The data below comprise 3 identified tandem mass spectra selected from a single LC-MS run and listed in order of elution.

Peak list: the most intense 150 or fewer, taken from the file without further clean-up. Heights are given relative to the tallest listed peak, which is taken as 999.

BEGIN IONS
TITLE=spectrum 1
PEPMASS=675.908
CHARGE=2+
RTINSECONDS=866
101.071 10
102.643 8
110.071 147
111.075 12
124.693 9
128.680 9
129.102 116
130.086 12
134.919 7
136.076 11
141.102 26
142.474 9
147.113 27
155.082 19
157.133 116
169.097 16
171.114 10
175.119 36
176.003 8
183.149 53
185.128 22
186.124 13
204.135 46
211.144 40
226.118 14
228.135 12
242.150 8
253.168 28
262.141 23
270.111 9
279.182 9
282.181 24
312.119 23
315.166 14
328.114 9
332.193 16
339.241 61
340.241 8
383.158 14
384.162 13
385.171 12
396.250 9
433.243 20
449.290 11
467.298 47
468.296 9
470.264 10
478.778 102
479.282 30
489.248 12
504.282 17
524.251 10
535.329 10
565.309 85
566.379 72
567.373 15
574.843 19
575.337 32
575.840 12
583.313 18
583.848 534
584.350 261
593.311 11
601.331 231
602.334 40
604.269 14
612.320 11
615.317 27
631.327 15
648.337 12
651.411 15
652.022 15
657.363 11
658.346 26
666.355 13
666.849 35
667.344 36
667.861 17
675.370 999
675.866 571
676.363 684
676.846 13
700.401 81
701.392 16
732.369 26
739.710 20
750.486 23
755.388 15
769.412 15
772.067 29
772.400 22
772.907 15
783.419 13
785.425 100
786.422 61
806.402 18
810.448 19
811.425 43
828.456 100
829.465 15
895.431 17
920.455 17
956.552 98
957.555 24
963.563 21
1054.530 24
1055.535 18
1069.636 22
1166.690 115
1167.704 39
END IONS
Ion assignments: 147.113 [y1 +K], 204.135 [y2 +G], 332.193 [y3 +Q], 433.243 [y4 +T], 504.282 [y5 +A], 601.331 [y6 +P], 700.401 [y7 +V], 828.456 [y8 +Q], 956.552 [y9 +K], 478.778 [y9 2+], 1069.636 [y10 +L], 535.329 [y10 2+], 1166.690 [y11 +P], 583.848 [y11 2+], 185.128 [b2 +AI], 282.181 [b3 +P], 651.411 [b6 +LKQ], 750.486 [b7 +V], 129.102 [y1-H2O], 130.086 [y1-NH3], 186.124 [y2-H2O], 315.166 [y3-NH3], 583.313 [y6-H2O], 810.448 [y8-H2O], 811.425 [y8-NH3], 470.264 [y9-NH3 2+], 574.843 [y11-H2O 2+], 575.337 [y11-NH3 2+], 157.133 [a2], 141.102 [int PA-CO], 169.097 [int PA], 183.149 [int IP-CO], 211.144 [int IP], 228.135 [int QV], 339.241 [int PLK], 467.298 [int PLKQ], 101.071 [imm. Q], 340.241 [int PLK M+1], 468.296 [int PLKQ M+1], 479.282 [y9 2+ M+1], 575.840 [y11-NH3 2+ M+1], 584.350 [y11 2+ M+1], 602.334 [y6 M+1], 829.465 [y8 M+1], 957.555 [y9 M+1], 1167.704 [y11 M+1]
Possible sequences:
  AIPLKQVPATQGK [0.99]
Formula: C61H107N17O17
Protein match: DNA mismatch repair protein MutL (mutL, B2ULE2)
Location: 405-417
Taxon: Akkermansia muciniphila

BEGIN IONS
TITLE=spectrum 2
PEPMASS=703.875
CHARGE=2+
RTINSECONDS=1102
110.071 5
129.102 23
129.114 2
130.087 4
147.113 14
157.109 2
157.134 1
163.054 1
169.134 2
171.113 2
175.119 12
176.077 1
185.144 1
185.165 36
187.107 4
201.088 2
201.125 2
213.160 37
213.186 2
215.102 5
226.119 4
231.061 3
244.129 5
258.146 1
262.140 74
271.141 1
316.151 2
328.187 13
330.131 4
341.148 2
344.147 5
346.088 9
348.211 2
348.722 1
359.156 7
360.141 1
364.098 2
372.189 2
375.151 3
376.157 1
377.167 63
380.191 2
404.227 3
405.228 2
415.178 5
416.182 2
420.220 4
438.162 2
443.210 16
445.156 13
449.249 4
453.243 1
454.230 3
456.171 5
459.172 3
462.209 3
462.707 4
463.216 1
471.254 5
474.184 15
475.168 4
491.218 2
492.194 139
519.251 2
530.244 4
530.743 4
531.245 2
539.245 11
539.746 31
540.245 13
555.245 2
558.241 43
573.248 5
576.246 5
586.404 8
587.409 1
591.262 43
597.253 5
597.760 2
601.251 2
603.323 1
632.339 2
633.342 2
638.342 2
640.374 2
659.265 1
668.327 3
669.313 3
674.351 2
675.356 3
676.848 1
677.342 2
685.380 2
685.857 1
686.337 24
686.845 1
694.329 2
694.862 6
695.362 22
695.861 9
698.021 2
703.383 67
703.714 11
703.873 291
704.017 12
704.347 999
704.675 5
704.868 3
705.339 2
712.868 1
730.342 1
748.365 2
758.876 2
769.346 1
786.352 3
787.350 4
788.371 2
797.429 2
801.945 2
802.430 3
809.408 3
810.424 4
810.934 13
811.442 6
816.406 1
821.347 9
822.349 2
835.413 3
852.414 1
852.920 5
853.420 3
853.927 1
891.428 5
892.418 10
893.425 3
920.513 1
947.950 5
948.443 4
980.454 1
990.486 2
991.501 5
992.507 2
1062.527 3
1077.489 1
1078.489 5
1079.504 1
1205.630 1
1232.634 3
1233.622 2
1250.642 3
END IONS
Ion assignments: 175.119 [y1 +R], 586.404 [y5], 1250.642 [y11], 821.347 [b7], 1062.527 [b9 +LK], 1232.634 [b11 +AV], 157.109 [y1-H2O], 471.254 [y8-H2O 2+], 1233.622 [y11-NH3], 129.114 [a1], 695.362 [precursor-NH3 2+], 703.873 [precursor 2+], 587.409 [y5 M+1], 695.861 [precursor-NH3 2+ M+1], 822.349 [b7 M+1]
Possible sequences:
  RGFSEEDLKAVR [0.85]
  anything else [0.15]
Formula: C60H99N19O20
Protein match: Acyl-[acyl-carrier-protein]--UDP-N-acetylglucosamine O-acyltransferase (lpxA, B2ULY0)
Location: 200-211
Taxon: Akkermansia muciniphila

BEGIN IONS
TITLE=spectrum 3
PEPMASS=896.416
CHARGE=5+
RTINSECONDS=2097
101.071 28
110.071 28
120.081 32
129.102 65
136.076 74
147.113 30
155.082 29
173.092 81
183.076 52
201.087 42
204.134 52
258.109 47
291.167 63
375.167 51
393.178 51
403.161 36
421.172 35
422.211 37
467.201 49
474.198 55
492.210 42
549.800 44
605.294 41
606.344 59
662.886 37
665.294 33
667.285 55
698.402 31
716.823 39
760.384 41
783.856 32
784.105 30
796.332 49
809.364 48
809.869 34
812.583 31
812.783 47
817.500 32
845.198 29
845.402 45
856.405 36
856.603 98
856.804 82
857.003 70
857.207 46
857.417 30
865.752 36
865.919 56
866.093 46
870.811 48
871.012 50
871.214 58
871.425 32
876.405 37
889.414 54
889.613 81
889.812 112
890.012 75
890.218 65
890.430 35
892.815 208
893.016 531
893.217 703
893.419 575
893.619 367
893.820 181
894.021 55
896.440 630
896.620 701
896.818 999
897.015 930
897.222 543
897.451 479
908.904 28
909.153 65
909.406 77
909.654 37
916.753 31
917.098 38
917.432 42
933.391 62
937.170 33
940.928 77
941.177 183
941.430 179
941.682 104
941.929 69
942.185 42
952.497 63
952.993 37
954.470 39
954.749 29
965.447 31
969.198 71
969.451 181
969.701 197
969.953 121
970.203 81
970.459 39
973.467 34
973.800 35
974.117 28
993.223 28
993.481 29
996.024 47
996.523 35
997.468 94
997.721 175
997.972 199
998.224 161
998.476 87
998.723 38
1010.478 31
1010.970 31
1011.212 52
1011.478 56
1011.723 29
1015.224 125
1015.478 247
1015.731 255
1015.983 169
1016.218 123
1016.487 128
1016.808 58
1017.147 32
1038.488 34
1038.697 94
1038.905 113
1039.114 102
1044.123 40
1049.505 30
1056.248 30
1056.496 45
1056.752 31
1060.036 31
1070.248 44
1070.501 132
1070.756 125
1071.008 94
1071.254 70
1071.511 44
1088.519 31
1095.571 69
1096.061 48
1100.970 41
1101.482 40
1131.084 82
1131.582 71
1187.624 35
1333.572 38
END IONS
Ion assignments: 147.113 [y1 +K], 204.134 [y2 +G], 291.167 [y3 +S], 422.211 [y4 +M], 665.294 [y6 +NE], 796.332 [y7 +M], 933.391 [y8 +H], 467.201 [y8 2+], 1333.572 [y12], 667.285 [y12 2+], 716.823 [y13 2+ +V], 809.364 [y15 2+ +GQ], 1100.970 [y20 2+], 954.749 [y25 3+], 856.405 [y38 5+], 201.087 [b2 +EA], 258.109 [b3 +G], 421.172 [b4 +Y], 492.210 [b5 +A], 605.294 [b6 +L], 916.753 [b24 3+], 973.467 [b26 3+ +IG], 129.102 [y1-H2O], 183.076 [b2-H2O], 403.161 [b4-H2O], 474.198 [b5-H2O], 173.092 [a2], 393.178 [a4], 892.815 [precursor-H2O 5+], 893.016 [precursor-NH3 5+], 375.167 [int CTIG], 101.071 [imm. Q], 110.071 [imm. H], 120.081 [imm. F], 136.076 [imm. Y], 809.869 [y15 2+ M+1], 856.603 [y38 5+ M+1], 856.804 [y38 5+ M+2], 857.003 [y38 5+ M+3], 893.217 [precursor-NH3 5+ M+1], 893.419 [precursor-NH3 5+ M+2], 893.619 [precursor-NH3 5+ M+3], 973.800 [b26 3+ M+1]
Possible sequences:
  EAGYALIKMPSGEIRRFNEDCYCTIGQVGNTQHMNEMSGK [0.90]
Formula: C188H297N55O62S5
Protein match: Large ribosomal subunit protein uL2 (rplB, B2UMT7)
Location: 168-207
Taxon: Akkermansia muciniphila

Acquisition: The sample material stems from Akkermansia muciniphila ATCC BAA-835. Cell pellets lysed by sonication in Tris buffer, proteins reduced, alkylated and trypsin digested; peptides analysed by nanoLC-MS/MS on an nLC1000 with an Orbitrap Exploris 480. Experimental condition: strain: MucT (ATCC BAA-835); material: cells; medium: basal medium; treatment: vehicle control; time: 21 h. The sample was digested using trypsin. Fragmentation: HCD; instrument: Orbitrap Exploris 480.